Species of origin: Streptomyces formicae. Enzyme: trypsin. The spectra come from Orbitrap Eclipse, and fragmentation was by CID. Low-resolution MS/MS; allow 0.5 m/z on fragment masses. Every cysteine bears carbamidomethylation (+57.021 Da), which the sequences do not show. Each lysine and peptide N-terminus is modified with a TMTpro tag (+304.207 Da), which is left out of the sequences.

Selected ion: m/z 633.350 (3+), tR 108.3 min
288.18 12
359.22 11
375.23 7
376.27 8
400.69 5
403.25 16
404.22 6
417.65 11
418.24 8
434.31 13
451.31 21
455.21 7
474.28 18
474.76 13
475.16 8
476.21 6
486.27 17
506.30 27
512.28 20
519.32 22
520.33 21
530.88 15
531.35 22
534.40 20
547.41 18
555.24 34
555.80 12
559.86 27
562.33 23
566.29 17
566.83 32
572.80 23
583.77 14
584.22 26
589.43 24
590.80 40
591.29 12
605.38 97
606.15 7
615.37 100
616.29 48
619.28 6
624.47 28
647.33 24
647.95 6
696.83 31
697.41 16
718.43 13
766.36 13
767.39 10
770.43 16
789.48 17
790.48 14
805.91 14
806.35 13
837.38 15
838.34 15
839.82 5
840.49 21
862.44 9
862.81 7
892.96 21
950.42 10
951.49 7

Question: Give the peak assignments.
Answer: 288.18: y2 +LR | 359.22: y3 +A | 506.30: y4 +F | 605.38: y5 +V | 718.43: y6 +L | 789.48: y7 +A | 530.88: y10 2+ +AEA | 624.47: b3 +FGD | 838.34: b5 +DV | 555.24: b8 2+ +AEA | 590.80: b9 2+ +A | 647.33: b10 2+ +L | 696.83: b11 2+ +V | 770.43: b12 2+ +F | 805.91: b13 2+ +A | 862.44: b14 2+ +L

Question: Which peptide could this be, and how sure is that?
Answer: FGDDVAEAALVFALR - 0.99

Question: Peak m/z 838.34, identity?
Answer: m/z 838.34, ion b5, the first 5 residues (FGDDV), charge 1+.